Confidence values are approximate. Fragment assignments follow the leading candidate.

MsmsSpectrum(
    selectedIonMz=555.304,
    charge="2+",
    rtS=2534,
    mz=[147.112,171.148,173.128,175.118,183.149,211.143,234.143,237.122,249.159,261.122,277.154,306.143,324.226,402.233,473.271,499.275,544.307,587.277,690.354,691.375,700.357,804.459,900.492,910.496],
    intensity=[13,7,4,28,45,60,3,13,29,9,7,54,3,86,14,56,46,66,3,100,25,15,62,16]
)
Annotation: 147.112 y1 | 234.143 y2 | 402.233 y4 | 473.271 y5 | 544.307 y6 | 691.375 y7 | 804.459 y8 | 306.143 b3 | 690.354 b7-18 | 249.159 internal-YL-28 | 277.154 internal-YL
Best hit: AAYLFAAPASK
Conf.: 0.99
Other candidates: n/a
Modified residues: none
Molecular formula: C53H80N12O14
Matched intensity: 49%
Backbone bonds with an ion: 7 of 10
Neutral mass: 1108.593 Da
Residues the ladder does not order: A1-Y3, P8-A9

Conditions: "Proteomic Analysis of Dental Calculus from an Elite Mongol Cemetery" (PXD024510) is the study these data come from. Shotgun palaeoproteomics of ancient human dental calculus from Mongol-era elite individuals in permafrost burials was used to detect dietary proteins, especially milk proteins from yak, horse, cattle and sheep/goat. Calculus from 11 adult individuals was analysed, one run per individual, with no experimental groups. The sample: organism: Homo sapiens; material: dental calculus (archaeological); extract: SP3 protein extraction, trypsin digest. The protein sample was treated with trypsin for digestion.